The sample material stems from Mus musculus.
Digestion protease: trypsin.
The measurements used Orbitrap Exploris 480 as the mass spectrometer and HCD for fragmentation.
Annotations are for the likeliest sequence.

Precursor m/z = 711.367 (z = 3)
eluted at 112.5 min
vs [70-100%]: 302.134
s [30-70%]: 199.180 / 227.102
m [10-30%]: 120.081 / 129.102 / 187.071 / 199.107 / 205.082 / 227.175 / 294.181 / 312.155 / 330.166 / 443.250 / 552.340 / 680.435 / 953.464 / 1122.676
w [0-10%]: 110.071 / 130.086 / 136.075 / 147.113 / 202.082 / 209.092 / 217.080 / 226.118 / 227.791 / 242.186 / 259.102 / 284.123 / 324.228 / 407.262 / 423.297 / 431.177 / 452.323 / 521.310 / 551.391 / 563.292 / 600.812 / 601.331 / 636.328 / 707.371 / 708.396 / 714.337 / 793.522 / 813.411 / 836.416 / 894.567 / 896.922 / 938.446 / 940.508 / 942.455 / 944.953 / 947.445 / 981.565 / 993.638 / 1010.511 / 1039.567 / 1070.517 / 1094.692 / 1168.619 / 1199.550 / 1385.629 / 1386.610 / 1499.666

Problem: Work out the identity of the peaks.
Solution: y1 +K at 147.113, y2 +F at 294.181, y3 +I at 407.262, y4 +N at 521.310, y5 +D at 636.328, y6 +A at 707.371, y7 +E at 836.416, y15(2+) at 896.922, y16(2+) +L at 953.464, b2 +LI at 227.175, b8 at 940.508, b9 +V at 1039.567, b10 +E at 1168.619, y1-H2O at 129.102, y1-NH3 at 130.086, y8-NH3 at 947.445, y16-NH3(2+) at 944.953, a2 at 199.180, imm. F at 120.081

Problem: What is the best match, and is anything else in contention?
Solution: LILADREEVEQEADNIFK [99%]

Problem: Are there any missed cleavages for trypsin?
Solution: The missed-cleavage count is 1, with no cut after R6.

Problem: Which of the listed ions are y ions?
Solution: y1, y2, y3, y4, y5, y6, y7, y15 and y16.

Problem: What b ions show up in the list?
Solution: b2, b8, b9 and b10.

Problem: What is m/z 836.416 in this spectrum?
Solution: m/z 836.416: y7, the last 7 residues (EADNIFK), charge 1+.